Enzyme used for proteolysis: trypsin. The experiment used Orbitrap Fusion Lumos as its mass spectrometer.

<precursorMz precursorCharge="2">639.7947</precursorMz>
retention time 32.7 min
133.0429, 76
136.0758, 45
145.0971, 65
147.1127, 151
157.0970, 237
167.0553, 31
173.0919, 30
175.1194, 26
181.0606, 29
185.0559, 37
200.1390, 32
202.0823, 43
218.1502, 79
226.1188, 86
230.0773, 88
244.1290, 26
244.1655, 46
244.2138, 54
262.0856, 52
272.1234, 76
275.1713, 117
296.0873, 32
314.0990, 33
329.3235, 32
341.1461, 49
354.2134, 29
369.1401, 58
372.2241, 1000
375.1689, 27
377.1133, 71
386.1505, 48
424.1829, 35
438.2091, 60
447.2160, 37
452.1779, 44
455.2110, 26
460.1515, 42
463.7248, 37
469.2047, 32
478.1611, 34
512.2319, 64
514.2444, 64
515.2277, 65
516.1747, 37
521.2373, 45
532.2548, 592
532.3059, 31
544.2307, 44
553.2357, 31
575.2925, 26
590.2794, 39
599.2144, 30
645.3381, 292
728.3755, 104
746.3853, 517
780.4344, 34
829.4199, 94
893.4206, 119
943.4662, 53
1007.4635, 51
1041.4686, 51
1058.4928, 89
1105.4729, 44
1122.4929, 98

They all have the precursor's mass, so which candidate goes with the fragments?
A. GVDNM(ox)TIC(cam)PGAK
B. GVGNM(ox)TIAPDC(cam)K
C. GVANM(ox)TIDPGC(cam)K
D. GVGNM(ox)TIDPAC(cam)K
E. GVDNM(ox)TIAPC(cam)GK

(A)
Ion types: b and y; matched: 13 for A, 3 for B, 4 for C, 3 for D and 10 for E.

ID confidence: 99%
Ion assignments:
C(cam) immonium	133.0429
y1	147.1127
b2	157.0970
y2-H2O	200.1390
int. DN-CO	202.0823
y2	218.1502
int. PGA	226.1188
int. DN	230.0773
a3	244.1290
int. NM(ox)	262.0856
b3	272.1234
y3	275.1713
y4-H2O	354.2134
b4-NH3	369.1401
y4	372.2241
int. TIC(cam)	375.1689
int. DNM(ox)	377.1133
int. C(cam)PGA	386.1505
y8-H2O^2	438.2091
y8^2	447.2160
b5-CH4SO	469.2047
int. DNM(ox)T	478.1611
y5-NH3	515.2277
b5-NH3	516.1747
y5	532.2548
y10-NH3^2	553.2357
y6	645.3381
y7-H2O	728.3755
y7	746.3853
y8-CH4SO	829.4199
y8	893.4206
y9-CH4SO	943.4662
y9	1007.4635
y10-CH4SO	1058.4928
y10-NH3	1105.4729
y10	1122.4929